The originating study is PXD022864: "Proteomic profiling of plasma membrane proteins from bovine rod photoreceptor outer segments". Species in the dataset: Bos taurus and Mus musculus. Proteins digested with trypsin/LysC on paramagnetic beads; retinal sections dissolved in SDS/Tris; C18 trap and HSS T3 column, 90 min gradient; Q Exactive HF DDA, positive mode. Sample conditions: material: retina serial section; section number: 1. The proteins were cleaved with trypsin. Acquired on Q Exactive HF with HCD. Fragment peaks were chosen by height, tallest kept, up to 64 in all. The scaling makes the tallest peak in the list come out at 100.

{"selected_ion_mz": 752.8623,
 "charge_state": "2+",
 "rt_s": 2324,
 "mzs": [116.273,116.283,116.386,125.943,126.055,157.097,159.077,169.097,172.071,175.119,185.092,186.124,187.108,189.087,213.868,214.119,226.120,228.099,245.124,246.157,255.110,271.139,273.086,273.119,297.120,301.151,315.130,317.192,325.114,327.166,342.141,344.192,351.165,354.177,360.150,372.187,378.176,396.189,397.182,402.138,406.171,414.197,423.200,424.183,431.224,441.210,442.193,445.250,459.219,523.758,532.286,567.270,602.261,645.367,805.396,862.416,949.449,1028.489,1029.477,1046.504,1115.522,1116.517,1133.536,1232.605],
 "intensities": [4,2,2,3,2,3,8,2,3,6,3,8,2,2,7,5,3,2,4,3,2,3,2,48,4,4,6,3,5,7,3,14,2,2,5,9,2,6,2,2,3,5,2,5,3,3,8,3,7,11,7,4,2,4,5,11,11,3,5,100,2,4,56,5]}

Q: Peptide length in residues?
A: Residues: 15.

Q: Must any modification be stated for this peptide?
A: Yes, record carbamidomethylation on C9.

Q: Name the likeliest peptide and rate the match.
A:
- TGNVSPSGC[Carbamidomethyl]LSQAAR (99%)

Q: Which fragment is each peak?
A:
mz,ion
1046.504,y10
1133.536,y11
273.119,b3
344.192,a4
949.449,y9
523.758,y10^2+
862.416,y8
372.187,b4
159.077,b2
442.193,b5-17
186.124,internal NV-28
459.219,b5
532.286,y5
175.119,y1
1232.605,y12
805.396,y7
1029.477,y10-17
214.119,internal NV
1116.517,y11-17
645.367,y6
301.151,internal NVS
567.270,y11^2+
245.124,a3
317.192,y3
1028.489,y10-18
431.224,a5
271.139,internal GNV
172.071,internal GN
185.092,internal SP
441.210,b5-18
445.250,y4
246.157,y2
157.097,internal SP-28
354.177,b4-18
187.108,internal VS
423.200,y8-17^2+
255.110,b3-18
1115.522,y11-18
169.097,internal VS-18
602.261,internal PSGC[Carbamidomethyl]LS

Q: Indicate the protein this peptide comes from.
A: Tumor necrosis factor alpha-induced protein 3 (Tnfaip3, Q60769, Mus musculus), residues 567 to 581.

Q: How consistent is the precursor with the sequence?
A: The calculated m/z comes out at 752.8623, for an error of 0.0 ppm.

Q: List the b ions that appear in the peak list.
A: b2, b3, b4 and b5.

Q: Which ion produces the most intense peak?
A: That's y10 at m/z 1046.504, in other words the last 10 residues (PSGCLSQAAR), charge 1+.